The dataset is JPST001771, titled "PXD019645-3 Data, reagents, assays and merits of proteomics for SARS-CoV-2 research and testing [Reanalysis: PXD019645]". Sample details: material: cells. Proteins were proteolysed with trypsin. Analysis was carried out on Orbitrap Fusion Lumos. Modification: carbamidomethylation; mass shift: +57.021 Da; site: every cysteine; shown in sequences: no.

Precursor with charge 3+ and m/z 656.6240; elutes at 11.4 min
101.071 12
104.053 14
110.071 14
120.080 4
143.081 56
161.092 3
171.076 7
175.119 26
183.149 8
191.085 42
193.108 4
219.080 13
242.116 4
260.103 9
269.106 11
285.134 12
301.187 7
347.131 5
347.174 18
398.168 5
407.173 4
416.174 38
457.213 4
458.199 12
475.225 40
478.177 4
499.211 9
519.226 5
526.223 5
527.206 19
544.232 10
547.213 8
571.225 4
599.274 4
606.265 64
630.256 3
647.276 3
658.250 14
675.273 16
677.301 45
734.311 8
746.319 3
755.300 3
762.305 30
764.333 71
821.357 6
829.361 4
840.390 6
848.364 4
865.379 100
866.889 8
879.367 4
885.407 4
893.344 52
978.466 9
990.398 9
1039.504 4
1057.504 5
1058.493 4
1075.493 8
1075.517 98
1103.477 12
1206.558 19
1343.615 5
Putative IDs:
1. SMQMFHMPITSAMQGDR, almost certain
Formula: C81H130N24O25S4; Calculated monoisotopic mass: 1966.8522 Da; Precursor error: -1.0 ppm; Explained intensity: 78%; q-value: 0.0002; Order not shown by the fragments: S1-M2, Q3-M4, Q14-D16
Peak assignments: imm. Q (101.071); imm. M (104.053); imm. H (110.071); imm. F (120.080); y1 (175.119); a2 (191.085); b2 (219.080); int. MQ (260.103); int. HM (269.106); int. FH (285.134); int. QMF (407.173); int. MFH (416.174); y4-H2O (457.213); y4-NH3 (458.199); y4 (475.225); b4 (478.177); int. QMFH (544.232); int. MFHM (547.213); y5 (606.265); y6 (677.301); a6 (734.311); y7-H2O (746.319); b6 (762.305); y7 (764.333); y8 (865.379); y15-NH3++ (866.889); b7 (893.344); y9 (978.466); b8 (990.398); y10-H2O (1057.504); y10-NH3 (1058.493); a9 (1075.493); y10 (1075.517); b9 (1103.477); y11 (1206.558); y12 (1343.615)